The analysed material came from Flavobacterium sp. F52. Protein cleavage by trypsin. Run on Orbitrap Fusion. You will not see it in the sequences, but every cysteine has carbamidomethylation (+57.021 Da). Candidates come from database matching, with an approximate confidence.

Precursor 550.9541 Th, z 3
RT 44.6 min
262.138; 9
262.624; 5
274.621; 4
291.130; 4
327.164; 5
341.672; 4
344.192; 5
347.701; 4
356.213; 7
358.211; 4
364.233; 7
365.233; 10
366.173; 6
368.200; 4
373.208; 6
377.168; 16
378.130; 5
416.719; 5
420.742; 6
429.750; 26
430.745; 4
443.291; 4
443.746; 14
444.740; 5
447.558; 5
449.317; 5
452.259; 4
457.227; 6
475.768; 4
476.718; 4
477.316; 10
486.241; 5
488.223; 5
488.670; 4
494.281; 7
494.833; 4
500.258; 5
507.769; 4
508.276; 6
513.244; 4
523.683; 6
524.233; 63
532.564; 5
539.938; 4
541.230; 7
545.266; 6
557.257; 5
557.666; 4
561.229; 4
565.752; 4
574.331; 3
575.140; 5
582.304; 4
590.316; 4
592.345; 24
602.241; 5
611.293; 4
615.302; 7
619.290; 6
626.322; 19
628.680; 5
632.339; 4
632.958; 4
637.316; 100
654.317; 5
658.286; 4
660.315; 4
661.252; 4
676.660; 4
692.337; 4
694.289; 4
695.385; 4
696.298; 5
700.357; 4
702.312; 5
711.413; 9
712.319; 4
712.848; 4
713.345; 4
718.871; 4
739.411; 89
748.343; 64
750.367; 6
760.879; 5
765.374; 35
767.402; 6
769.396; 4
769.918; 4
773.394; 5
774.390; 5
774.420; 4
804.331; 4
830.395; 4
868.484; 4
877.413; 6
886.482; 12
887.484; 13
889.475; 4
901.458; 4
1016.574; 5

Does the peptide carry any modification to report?
No, none to report.

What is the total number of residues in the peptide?
It contains 13 residues.

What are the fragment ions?
262.138 -> y2, 262.624 -> y4++, 364.233 -> b3, 366.173 -> int(HID), 377.168 -> y3, 378.130 -> int(FDD), 443.746 -> b7++, 477.316 -> b4, 507.769 -> b8++, 513.244 -> int(HIDF), 524.233 -> y4, 574.331 -> b5-H2O, 592.345 -> b5, 637.316 -> y5, 711.413 -> a6, 712.848 -> y11++, 713.345 -> y11++ 13C, 739.411 -> b6, 748.343 -> y6-NH3, 760.879 -> y12-NH3++, 765.374 -> y6, 769.396 -> y12++, 868.484 -> b7-H2O, 886.482 -> b7

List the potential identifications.
ILHIDFFQLFDDK, 99%